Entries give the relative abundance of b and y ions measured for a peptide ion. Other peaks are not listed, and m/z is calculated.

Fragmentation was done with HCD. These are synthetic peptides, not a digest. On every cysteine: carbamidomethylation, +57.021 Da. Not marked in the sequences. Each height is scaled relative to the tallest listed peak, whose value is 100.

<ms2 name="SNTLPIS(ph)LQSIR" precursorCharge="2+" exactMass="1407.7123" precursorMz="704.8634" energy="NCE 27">
<m_z>175.119 202.082 288.203 303.130 375.235 416.214 497.260 503.294 513.267 553.802 616.378 626.351 783.376 993.513 1106.597 1207.645</m_z>
<int>3 14 1 45 6 10 33 5 1 8 4 1 6 100 4 2</int>
<annotation>"y(1)" "b(2)" "y(2)" "b(3)" "y(3)" "b(4)" "y(8)^2+" "y(4)" "b(5)" "y(9)^2+" "y(5)" "b(6)" "y(6)" "y(8)" "y(9)" "y(10)"</annotation>
</ms2>

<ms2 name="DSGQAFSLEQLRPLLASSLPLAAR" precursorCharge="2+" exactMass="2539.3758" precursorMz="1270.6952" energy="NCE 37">
<m_z>175.119 203.066 246.156 260.088 317.193 388.146 430.277 459.183 527.330 606.252 640.414 682.922 693.284 727.446 739.464 803.494 806.368 814.478 828.441 868.015 885.515 924.557 935.411 968.073 998.599 1041.607 1063.469 1077.126 1111.683 1141.155 1169.666 1176.553 1183.639 1208.736 1213.182 1332.654 1542.791 1655.875 1813.944</m_z>
<int>84 14 11 4 12 27 4 32 46 11 14 7 8 10 7 44 4 14 1 4 19 5 4 5 10 4 2 4 4 1 4 2 1 79 100 12 1 1 2</int>
<annotation>"y(1)" "b(2)" "y(2)" "b(3)" "y(3)" "b(4)" "y(4)" "b(5)" "y(5)" "b(6)" "y(6)" "y(13)^2+" "b(7)" "y(7)" "y(14)^2+" "y(15)^2+" "b(8)" "y(8)" "b(15)^2+" "y(16)^2+" "y(9)" "y(17)^2+" "b(9)" "y(18)^2+" "y(10)" "y(19)^2+" "b(10)" "y(20)^2+" "y(11)" "y(21)^2+" "y(22)^2+" "b(11)" "b(23)^2+" "y(12)" "y(23)^2+" "b(12)" "b(14)" "b(15)" "b(17)"</annotation>
</ms2>

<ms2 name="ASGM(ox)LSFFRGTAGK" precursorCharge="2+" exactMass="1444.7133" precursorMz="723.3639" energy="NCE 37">
<m_z>147.113 159.076 204.134 216.098 275.171 363.133 376.219 433.241 485.759 542.301 589.342 644.329 687.845 736.410 883.478 970.510 1013.487 1083.595</m_z>
<int>24 8 23 13 11 21 2 7 5 3 11 3 5 23 41 100 2 51</int>
<annotation>"y(1)" "b(2)" "y(2)" "b(3)" "y(3)" "b(4)" "y(4)" "y(5)" "y(9)^2+" "y(10)^2+" "y(6)" "y(12)^2+" "y(13)^2+" "y(7)" "y(8)" "y(9)" "b(9)" "y(10)"</annotation>
</ms2>

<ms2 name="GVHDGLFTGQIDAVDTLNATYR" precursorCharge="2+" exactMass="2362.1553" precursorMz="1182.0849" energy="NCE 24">
<m_z>175.119 294.156 409.183 439.230 466.204 510.267 579.289 624.310 726.357 827.405 838.442 953.469 1012.485 1104.040 1123.574 1125.569 1238.601 1240.596 1311.633 1351.685 1410.701 1525.728 1536.765 1637.813 1784.881 1924.940 1954.987</m_z>
<int>17 18 60 18 18 37 100 38 93 47 62 58 38 87 42 45 57 58 17 37 32 47 58 42 68 18 22</int>
<annotation>"y(1)" "b(3)" "b(4)" "y(3)" "b(5)" "y(4)" "b(6)" "y(5)" "b(7)" "b(8)" "y(7)" "y(8)" "b(10)" "y(20)^2+" "y(10)" "b(11)" "y(11)" "b(12)" "b(13)" "y(12)" "b(14)" "b(15)" "y(14)" "y(15)" "y(16)" "b(19)" "y(18)"</annotation>
</ms2>

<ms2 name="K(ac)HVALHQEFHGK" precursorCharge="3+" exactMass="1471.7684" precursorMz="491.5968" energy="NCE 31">
<m_z>147.113 204.134 308.172 341.193 364.714 373.185 407.240 428.743 441.714 478.277 488.262 493.264 498.257 533.775 566.799 583.309 591.361 617.304 635.328 651.839 663.839 745.363 856.479 882.422 985.521 995.506 1066.543 1132.590</m_z>
<int>13 49 100 22 16 4 28 21 42 39 19 31 12 30 14 64 60 33 10 44 13 46 2 15 5 3 14 17</int>
<annotation>"y(1)" "y(2)" "b(2)" "y(3)" "b(6)^2+" "y(6)^2+" "b(3)" "b(7)^2+" "y(7)^2+" "b(4)" "y(4)" "b(8)^2+" "y(8)^2+" "y(9)^2+" "b(9)^2+" "y(10)^2+" "b(5)" "y(5)" "b(10)^2+" "y(11)^2+" "b(11)^2+" "y(6)" "b(7)" "y(7)" "b(8)" "y(8)" "y(9)" "b(9)"</annotation>
</ms2>

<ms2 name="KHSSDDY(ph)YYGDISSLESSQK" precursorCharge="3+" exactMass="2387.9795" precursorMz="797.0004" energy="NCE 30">
<m_z>362.203 449.235 457.158 538.690 578.278 620.221 670.279 691.362 706.246 778.394 865.426 913.309 978.510 1076.372 1093.537 1150.559 1239.435 1296.457 1411.484</m_z>
<int>6 20 8 10 27 20 9 9 62 45 100 19 21 50 9 43 6 7 28</int>
<annotation>"y(3)" "y(4)" "b(7)^2+" "b(8)^2+" "y(5)" "b(9)^2+" "b(6)" "y(6)" "b(11)^2+" "y(7)" "y(8)" "b(7)" "y(9)" "b(8)" "y(10)" "y(11)" "b(9)" "b(10)" "b(11)"</annotation>
</ms2>